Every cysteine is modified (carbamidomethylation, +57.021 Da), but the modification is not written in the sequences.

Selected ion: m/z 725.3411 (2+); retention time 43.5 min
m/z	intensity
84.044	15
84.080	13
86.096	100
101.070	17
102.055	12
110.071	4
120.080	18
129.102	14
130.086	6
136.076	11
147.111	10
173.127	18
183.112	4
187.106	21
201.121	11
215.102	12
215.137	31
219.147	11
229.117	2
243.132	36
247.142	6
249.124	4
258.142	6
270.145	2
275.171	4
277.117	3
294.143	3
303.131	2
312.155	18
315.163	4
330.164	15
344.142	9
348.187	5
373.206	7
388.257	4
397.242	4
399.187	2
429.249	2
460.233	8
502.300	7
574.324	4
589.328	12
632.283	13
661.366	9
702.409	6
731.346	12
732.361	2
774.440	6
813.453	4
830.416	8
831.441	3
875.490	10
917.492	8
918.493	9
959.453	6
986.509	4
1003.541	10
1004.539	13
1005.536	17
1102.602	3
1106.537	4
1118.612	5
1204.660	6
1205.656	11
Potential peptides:
1) DVEFEVVGDSPEK (secure, 99%)
Chemical formula: C63H96N14O25; Precursor error: +0.4 ppm; Matched intensity: 29%; Cleavages seen: 9 of 12; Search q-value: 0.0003; Precursor neutral mass: 1448.668 Da; Order not shown by the fragments: D1-V2, G8-D9, P11-E12
What each peak is:
| m/z | ion |
|---|---|
| 84.044 | Imm-E-H2O |
| 84.080 | Imm-K-NH3 |
| 102.055 | Imm-E |
| 120.080 | Imm-F |
| 129.102 | y(1)-H2O |
| 130.086 | y(1)-NH3 |
| 147.111 | y(1) |
| 187.106 | a(2) |
| 215.102 | b(2) |
| 258.142 | y(2)-H2O |
| 344.142 | b(3) |
| 373.206 | y(3) |
| 460.233 | y(4) |
| 632.283 | y(6) |
| 731.346 | y(7) |
| 830.416 | y(8) |
| 959.453 | y(9) |
| 1106.537 | y(10) |

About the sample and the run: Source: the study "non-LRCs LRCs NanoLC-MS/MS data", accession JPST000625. Material from Mus musculus was analysed. The sample: material: neural progenitor cells (CD133+CD24–), lateral ganglionic eminence; genotype: Tet-on H2B-GFP transgenic; treatment: doxycycline pulse at E9.5; time: embryonic day 17.5. The protein sample was treated with trypsin for digestion. Note that the instrument was Q Exactive.